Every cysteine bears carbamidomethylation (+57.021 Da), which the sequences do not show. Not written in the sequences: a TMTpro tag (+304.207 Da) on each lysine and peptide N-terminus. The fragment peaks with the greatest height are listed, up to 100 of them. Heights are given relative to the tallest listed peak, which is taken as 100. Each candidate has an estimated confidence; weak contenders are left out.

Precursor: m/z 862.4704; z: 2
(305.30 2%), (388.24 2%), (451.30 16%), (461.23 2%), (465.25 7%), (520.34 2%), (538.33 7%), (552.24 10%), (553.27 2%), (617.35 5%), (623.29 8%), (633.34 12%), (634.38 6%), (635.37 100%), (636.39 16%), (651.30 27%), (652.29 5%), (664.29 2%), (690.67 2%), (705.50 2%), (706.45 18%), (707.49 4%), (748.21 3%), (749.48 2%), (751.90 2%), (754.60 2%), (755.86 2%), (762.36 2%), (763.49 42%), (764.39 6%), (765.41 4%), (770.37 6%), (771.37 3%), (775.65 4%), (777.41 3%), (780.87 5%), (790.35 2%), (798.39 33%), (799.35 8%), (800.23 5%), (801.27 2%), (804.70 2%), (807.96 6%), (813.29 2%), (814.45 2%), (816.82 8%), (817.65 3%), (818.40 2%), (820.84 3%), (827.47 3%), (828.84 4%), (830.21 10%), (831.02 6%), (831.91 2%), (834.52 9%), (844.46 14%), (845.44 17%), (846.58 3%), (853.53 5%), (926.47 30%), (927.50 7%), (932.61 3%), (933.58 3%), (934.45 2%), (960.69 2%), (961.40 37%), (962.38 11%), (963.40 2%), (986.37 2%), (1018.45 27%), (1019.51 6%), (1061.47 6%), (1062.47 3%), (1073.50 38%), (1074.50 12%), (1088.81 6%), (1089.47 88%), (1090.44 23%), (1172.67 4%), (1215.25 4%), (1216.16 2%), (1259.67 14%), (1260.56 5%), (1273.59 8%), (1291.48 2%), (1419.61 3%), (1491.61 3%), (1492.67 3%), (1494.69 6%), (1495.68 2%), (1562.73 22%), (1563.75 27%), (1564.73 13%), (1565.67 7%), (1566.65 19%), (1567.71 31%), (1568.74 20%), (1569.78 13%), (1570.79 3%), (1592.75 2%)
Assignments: 635.37 is y3, 1089.47 is b7, 763.49 is y5, 1073.50 is y7, 961.40 is b5, 798.39 is b4, 926.47 is y6, 651.30 is b3, 1018.45 is b6, 1090.44 is b7+i, 706.45 is y4, 451.30 is y1, 636.39 is y3+i, 1259.67 is y9, 1074.50 is y7+i, 633.34 is b3-H2O, 962.38 is b5+i, 552.24 is b2, 1273.59 is b9, 799.35 is b4+i, 623.29 is a3, 465.25 is b1, 927.50 is y6+i, 538.33 is y2, 634.38 is b3-H2O+i, 1061.47 is a7, 770.37 is a4, 764.39 is y5+i, 1019.51 is b6+i, 853.53 is precursor-H2O(2+), 617.35 is y3-H2O, 652.29 is b3+i, 1260.56 is y9+i, 1172.67 is y8, 707.49 is y4+i, 520.34 is y2-H2O, 553.27 is b2+i
Proposed peptide: CSVFYGAPSK (0.99)
Formula: C66[13C]14H124N14[15N]4O21S | Calculated mass: 1722.9260 Da | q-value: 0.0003 | Residues whose order the peaks leave open: none

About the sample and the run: Material from Homo sapiens was analysed. Sample details: material: retina (macular punch inferior to fovea); mixed in multiplex: post-mortem interval 12 h and 18 h, 7 donors; fraction: high pH fraction 32% acetonitrile. The protease here was trypsin. Recorded with CID fragmentation (instrument: Orbitrap Eclipse). Fragments were measured at unit resolution, so match them within 0.5 m/z.